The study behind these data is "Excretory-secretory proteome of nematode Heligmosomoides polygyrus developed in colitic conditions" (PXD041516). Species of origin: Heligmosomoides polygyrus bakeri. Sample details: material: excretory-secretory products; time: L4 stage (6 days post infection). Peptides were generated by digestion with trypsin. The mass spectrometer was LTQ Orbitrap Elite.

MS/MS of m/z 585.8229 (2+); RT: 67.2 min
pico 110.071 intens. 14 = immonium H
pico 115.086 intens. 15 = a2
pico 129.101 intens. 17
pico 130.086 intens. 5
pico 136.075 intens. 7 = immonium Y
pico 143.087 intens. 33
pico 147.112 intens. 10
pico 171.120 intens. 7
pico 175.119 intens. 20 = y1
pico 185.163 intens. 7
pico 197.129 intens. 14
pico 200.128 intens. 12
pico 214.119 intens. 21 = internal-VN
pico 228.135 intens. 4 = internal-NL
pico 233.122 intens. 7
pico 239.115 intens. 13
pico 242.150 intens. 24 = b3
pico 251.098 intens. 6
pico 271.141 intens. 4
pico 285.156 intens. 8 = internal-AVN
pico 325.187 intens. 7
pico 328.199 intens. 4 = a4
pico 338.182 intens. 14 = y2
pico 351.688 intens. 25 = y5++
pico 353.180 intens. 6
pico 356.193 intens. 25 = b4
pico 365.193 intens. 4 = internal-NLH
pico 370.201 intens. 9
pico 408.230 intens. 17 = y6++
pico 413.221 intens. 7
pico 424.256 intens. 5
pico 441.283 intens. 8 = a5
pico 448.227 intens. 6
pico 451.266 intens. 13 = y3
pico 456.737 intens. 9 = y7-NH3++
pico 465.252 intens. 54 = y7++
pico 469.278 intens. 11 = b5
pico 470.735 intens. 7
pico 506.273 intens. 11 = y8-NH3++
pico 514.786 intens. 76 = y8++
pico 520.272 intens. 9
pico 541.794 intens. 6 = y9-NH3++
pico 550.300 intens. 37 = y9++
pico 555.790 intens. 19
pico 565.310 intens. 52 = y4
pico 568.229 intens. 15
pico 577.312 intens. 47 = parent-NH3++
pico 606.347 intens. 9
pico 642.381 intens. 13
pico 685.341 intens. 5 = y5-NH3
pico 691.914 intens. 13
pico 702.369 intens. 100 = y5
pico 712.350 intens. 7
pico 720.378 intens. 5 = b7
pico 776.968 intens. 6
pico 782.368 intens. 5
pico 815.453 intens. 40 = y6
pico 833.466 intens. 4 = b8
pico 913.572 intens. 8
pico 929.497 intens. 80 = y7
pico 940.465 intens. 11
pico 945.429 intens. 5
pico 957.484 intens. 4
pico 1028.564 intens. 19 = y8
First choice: AAVNLHNLYR - confident
Modifications: none
Elemental formula: C52H83N17O14
Theoretical neutral mass: 1169.6305 Da
Matched intensity: 72%
From protein: SCP domain-containing protein (HPBE_LOCUS17049, A0A3P8A9P7)
Species: Heligmosomoides polygyrus
Measured neutral mass: 1169.631 Da
Residues whose order the peaks leave open: none